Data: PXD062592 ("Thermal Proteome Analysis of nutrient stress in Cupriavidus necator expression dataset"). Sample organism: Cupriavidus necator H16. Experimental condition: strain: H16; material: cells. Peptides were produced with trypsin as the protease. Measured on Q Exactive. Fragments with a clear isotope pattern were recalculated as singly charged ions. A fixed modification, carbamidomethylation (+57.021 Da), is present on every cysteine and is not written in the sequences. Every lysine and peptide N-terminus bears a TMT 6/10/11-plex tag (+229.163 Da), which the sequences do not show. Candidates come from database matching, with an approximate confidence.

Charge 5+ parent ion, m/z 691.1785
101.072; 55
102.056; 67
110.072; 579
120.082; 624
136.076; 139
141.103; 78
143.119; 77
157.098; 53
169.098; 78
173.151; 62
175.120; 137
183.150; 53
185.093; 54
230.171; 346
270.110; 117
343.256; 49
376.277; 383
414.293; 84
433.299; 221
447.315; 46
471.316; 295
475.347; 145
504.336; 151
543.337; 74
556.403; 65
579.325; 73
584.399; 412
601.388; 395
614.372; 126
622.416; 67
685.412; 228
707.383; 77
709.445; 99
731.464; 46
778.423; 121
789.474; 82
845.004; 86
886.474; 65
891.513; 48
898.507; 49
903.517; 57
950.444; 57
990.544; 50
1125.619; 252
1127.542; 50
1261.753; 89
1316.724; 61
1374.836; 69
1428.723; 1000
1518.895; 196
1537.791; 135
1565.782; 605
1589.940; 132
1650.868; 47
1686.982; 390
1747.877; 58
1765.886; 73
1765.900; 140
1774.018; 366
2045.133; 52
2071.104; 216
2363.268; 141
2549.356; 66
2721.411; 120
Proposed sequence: ALGIFGDSVTTDHISPAGSIKDTSPAGK + a sodium ion in place of a proton (+21.982 Da) (site open) (confidence 90%)
Organism: Cupriavidus necator
Peak annotations: 110.07 is imm H; 120.08 is imm F; 141.10 is int PA-CO; 157.10 is int SP-CO; 169.10 is int PA; 185.09 is int SP; 230.17 is intact tag; 376.28 is y1; 414.29 is b2; 433.30 is y2; 471.32 is b3; 504.34 is y3; 556.40 is a4; 584.40 is b4; 601.39 is y4; 731.46 is b5; 789.47 is y6; 903.52 is b7; 990.54 is b8; 1261.75 is y8; 1374.84 is y9; 1428.72 is b12; 1518.90 is y11; 1537.79 is a13; 1565.78 is b13; 1589.94 is y12; 1686.98 is y13; 1747.88 is b15-H2O; 1765.90 is b15; 1774.02 is y14; 2363.27 is y19; 2549.36 is y21; 2721.41 is y23